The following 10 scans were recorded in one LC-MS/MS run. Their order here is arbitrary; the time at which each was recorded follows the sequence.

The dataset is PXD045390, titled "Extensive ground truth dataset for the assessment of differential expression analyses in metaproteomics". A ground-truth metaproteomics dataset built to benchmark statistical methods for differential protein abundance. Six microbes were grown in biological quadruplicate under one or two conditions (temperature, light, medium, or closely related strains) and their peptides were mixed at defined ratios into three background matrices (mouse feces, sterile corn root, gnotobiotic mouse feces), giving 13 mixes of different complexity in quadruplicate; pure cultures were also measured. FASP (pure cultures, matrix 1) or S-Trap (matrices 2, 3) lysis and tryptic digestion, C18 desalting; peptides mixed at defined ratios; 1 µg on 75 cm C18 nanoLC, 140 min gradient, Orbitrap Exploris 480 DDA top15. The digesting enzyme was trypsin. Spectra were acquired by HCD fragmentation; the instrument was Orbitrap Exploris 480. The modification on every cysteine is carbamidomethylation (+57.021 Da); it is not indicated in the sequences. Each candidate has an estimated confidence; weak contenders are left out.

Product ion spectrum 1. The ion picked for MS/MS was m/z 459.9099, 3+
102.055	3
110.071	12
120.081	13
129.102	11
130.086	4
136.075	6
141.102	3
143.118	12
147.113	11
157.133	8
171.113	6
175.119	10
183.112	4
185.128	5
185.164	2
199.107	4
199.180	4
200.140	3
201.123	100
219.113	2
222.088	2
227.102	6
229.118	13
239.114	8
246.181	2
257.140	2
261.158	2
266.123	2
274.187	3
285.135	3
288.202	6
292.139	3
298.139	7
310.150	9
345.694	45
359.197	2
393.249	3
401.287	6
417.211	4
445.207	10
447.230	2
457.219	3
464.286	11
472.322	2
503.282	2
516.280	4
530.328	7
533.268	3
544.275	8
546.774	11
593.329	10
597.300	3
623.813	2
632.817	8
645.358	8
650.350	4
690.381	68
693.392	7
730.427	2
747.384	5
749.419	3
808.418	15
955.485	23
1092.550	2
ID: IATHFYDELIR
Estimated probability: 99%
Other candidates: nothing close
Fragment annotation:
175.119  y1
288.202  y2
401.287  y3
530.328  y4
645.358  y5
808.418  y6
955.485  y7
1092.550  y8
546.774  y8++
597.300  y9++
632.817  y10++
185.128  b2
623.813  y10-H2O++
157.133  a2
292.139  ATH-H2O internal
310.150  ATH internal
457.219  ATHF internal
102.055  Imm-E
110.071  Imm-H
120.081  Imm-F
136.075  Imm-Y
tR = 81.0 min

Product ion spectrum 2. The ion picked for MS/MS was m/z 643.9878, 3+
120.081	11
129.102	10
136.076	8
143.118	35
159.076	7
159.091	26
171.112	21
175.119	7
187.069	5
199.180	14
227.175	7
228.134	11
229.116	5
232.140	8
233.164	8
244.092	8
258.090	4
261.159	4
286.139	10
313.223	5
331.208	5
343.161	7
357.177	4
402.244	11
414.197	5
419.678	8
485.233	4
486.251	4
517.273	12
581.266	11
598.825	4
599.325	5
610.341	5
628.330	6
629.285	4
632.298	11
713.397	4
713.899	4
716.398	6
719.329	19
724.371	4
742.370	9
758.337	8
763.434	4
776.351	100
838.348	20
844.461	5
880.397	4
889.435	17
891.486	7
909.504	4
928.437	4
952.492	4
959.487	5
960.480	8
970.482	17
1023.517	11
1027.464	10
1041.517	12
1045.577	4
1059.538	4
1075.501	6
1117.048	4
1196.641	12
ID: LLDGSAAGGLDALGSDDAVGR
Estimated probability: 99%
Other candidates: nothing close
Fragment annotation:
175.119  y1
232.140  y2
331.208  y3
402.244  y4
517.273  y5
632.298  y6
719.329  y7
776.351  y8
889.435  y9
960.480  y10
1075.501  y11
227.175  b2
486.251  b5
628.330  b7
742.370  b9
970.482  b11
1041.517  b12
758.337  y8-H2O
1023.517  b12-H2O
199.180  a2
143.118  GL-CO internal
159.076  SA internal
171.112  GL internal
187.069  DA internal
228.134  GGL internal
229.116  LD internal
286.139  LDG internal
343.161  GGLD internal
357.177  GLDA internal
tR = 100.2 min

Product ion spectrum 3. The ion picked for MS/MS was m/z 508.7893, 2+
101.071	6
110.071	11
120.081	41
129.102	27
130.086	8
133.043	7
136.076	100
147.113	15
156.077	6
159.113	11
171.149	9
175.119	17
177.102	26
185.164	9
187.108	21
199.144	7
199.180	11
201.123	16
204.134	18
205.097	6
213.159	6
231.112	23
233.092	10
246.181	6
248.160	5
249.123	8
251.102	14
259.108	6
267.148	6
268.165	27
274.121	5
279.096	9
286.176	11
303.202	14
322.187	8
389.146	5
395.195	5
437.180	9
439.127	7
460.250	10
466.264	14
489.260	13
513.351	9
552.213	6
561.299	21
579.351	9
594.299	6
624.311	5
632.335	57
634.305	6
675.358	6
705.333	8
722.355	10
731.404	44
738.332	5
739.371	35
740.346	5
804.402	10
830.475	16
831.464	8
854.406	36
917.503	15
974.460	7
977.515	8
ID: VSVVATGIDR
Estimated probability: 99%
Other candidates: nothing close
Fragment annotation:
175.119  y1
460.250  y4
561.299  y5
632.335  y6
731.404  y7
830.475  y8
917.503  y9
187.108  b2
286.176  b3
268.165  b3-H2O
159.113  a2
Probable second peptide in the scan: YDCLYVGK (2+, m/z 509.24): y1 147.113, y2 204.134, b2 279.096, y3 303.202, b3 439.127, y4 466.264, b4 552.213, y5 579.351, y7 854.406
tR = 58.5 min

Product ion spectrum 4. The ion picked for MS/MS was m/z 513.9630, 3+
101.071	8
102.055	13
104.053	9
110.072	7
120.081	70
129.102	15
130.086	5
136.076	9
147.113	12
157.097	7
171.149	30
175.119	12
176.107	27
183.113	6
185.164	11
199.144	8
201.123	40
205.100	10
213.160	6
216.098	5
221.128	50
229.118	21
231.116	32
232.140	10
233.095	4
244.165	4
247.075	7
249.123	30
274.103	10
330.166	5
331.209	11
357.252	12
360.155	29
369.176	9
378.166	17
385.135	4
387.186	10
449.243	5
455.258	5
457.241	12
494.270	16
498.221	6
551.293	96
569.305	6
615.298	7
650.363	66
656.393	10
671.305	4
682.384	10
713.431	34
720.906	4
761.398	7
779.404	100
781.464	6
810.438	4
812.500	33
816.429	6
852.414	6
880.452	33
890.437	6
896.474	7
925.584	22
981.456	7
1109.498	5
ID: VEGDTIIVGNGKPIK
Estimated probability: 98%
Other candidates: nothing close
Fragment annotation:
147.113  y1
357.252  y3
713.431  y7
812.500  y8
925.584  y9
720.906  y14++
229.118  b2
615.298  b6
129.102  y1-H2O
130.086  y1-NH3
201.123  a2
102.055  Imm-E
Probable second peptide in the scan: FTEVGYVGR (2+, m/z 514.26): y1 175.119, y2 232.140, b2 249.123, y3 331.209, b3 378.166, y4 494.270, y5 551.293, y6 650.363, y7 779.404, y8 880.452
tR = 60.1 min

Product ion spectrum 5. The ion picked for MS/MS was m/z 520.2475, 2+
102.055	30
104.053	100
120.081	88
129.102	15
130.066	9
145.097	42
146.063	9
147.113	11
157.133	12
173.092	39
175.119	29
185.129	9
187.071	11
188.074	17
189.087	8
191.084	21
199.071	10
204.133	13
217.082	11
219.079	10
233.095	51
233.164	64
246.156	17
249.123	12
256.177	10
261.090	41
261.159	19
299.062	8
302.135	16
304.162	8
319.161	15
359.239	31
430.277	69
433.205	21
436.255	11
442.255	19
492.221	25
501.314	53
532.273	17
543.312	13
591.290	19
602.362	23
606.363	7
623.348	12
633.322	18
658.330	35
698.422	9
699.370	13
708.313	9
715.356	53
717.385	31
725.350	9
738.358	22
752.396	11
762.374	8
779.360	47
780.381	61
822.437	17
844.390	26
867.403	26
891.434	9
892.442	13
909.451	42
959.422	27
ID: TAEFVGMER
Estimated probability: 99%
Other candidates: nothing close
Fragment annotation:
175.119  y1
304.162  y2
492.221  y4
591.290  y5
738.358  y6
867.403  y7
173.092  b2
302.135  b3
145.097  a2
433.205  EFVG internal
102.055  Imm-E
104.053  Imm-M
120.081  Imm-F
Probable second peptide in the scan: RVWTDGEDTAALAR (3+, m/z 520.93): y2 246.156, b2 256.177, y3 359.239, y4 430.277, b3 442.255, y5 501.314, y6 602.362, b5 658.330, b6 715.356, y7 717.385, b7 844.390, b8 959.422
tR = 59.3 min

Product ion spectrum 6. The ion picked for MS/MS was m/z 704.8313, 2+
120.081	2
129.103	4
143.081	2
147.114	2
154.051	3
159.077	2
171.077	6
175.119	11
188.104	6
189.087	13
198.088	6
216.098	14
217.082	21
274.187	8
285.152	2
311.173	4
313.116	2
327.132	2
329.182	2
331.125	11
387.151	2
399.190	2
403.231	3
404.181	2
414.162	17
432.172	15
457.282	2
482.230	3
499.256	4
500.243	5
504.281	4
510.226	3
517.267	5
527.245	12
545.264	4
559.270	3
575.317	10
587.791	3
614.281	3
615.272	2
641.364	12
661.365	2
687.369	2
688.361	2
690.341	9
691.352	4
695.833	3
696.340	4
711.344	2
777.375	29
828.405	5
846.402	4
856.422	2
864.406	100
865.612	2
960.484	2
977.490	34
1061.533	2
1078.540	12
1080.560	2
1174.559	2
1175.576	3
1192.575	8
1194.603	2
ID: SENTLSSDATEVR
Estimated probability: 99%
Other candidates: nothing close
Fragment annotation:
175.119  y1
274.187  y2
403.231  y3
504.281  y4
575.317  y5
690.341  y6
777.375  y7
864.406  y8
977.490  y9
1078.540  y10
1192.575  y11
217.082  b2
331.125  b3
432.172  b4
846.402  y8-H2O
1174.559  y11-H2O
587.791  y11-H2O++
313.116  b3-H2O
414.162  b4-H2O
527.245  b5-H2O
614.281  b6-H2O
189.087  a2
404.181  a4
695.833  p-H2O++
188.104  NT-CO internal
198.088  NT-H2O internal
216.098  NT internal
311.173  NTL-H2O internal
329.182  NTL internal
696.340  p-H2O++ isotope
tR = 49.4 min

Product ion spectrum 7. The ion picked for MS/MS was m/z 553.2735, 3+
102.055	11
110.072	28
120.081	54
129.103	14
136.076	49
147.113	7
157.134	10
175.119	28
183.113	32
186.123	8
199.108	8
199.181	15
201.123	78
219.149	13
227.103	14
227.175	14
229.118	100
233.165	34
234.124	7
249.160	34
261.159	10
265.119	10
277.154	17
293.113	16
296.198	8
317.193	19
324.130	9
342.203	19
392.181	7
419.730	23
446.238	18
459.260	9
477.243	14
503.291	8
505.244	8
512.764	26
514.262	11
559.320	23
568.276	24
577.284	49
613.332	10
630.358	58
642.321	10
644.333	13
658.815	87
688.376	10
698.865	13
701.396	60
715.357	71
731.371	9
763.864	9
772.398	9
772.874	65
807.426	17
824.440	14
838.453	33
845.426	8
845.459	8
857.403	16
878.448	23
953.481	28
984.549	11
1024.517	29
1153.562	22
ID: LDLYEADHAALEAAR
Estimated probability: 90%
Other candidates: nothing close
Fragment annotation:
175.119  y1
317.193  y3
446.238  y4
559.320  y5
630.358  y6
701.396  y7
838.453  y8
419.730  y8++
953.481  y9
477.243  y9++
1024.517  y10
512.764  y10++
1153.562  y11
577.284  y11++
658.815  y12++
715.357  y13++
772.874  y14++
229.118  b2
342.203  b3
613.332  y6-NH3
568.276  y11-H2O++
763.864  y14-H2O++
201.123  a2
249.160  LY-CO internal
265.119  YE-CO internal
277.154  LY internal
293.113  YE internal
324.130  ADH internal
392.181  DLY internal
102.055  Imm-E
110.072  Imm-H
136.076  Imm-Y
tR = 81.4 min

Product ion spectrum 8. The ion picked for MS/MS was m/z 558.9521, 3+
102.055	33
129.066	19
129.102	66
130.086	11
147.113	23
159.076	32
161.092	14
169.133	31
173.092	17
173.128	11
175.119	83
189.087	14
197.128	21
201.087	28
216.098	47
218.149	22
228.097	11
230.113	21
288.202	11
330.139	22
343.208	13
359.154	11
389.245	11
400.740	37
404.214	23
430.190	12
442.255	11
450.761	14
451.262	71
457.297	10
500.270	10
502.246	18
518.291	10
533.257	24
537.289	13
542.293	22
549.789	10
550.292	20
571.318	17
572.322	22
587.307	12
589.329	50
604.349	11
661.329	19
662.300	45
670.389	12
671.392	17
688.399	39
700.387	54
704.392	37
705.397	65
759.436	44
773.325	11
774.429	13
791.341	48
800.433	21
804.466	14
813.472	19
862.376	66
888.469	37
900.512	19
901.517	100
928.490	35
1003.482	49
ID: VTKEELLAEEEGEAK
Estimated probability: 99%
Other candidates: nothing close
Fragment annotation:
147.113  y1
218.149  y2
404.214  y4
533.257  y5
662.300  y6
791.341  y7
862.376  y8
587.307  b5
700.387  b6
813.472  b7
129.102  y1-H2O
130.086  y1-NH3
773.325  y7-H2O
173.128  a2
500.270  KEEL internal
102.055  Imm-E
tR = 55.2 min

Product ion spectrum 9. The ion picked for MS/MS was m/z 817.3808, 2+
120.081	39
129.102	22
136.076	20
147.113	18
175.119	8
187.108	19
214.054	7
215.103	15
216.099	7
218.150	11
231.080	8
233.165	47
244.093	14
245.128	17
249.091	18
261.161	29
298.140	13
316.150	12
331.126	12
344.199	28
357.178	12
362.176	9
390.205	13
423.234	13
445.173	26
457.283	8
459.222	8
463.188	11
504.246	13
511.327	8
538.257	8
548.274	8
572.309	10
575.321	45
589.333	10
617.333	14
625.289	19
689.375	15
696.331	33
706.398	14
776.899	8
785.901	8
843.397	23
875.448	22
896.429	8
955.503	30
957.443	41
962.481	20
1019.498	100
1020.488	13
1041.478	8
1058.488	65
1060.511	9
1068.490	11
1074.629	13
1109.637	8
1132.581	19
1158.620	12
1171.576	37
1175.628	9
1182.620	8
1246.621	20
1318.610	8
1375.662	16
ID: DVTM(ox)LTNFASDTFR
Estimated probability: 99%
Other candidates: nothing close
Fragment annotation:
175.119  y1
423.234  y3
538.257  y4
625.289  y5
696.331  y6
843.397  y7
957.443  y8
1058.488  y9
1171.576  y10
1318.610  y11
215.103  b2
316.150  b3
463.188  b4
1041.478  y9-NH3
298.140  b3-H2O
445.173  b4-H2O
187.108  a2
362.176  TM(ox)L internal
120.081  Imm-F
tR = 114.3 min

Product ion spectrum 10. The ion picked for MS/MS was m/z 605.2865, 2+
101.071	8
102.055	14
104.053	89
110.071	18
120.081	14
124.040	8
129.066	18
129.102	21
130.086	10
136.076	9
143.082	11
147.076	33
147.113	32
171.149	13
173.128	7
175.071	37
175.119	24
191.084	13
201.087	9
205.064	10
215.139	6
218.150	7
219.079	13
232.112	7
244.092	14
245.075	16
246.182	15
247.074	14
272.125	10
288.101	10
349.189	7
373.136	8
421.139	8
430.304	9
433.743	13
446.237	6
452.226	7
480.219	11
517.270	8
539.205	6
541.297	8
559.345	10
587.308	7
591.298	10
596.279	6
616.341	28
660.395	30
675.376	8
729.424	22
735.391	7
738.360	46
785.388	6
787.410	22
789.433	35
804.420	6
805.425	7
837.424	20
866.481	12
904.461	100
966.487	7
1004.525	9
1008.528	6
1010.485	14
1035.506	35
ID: SSMDETEALVK
Estimated probability: 99%
Other candidates: nothing close
Fragment annotation:
147.113  y1
246.182  y2
430.304  y4
559.345  y5
660.395  y6
789.433  y7
904.461  y8
1035.506  y9
175.071  b2
421.139  b4
129.102  y1-H2O
130.086  y1-NH3
288.101  b3-H2O
147.076  a2
596.279  p-H2O++
191.084  SM-CO internal
201.087  EA internal
219.079  SM internal
245.075  DE internal
247.074  MD internal
102.055  Imm-E
104.053  Imm-M
tR = 61.6 min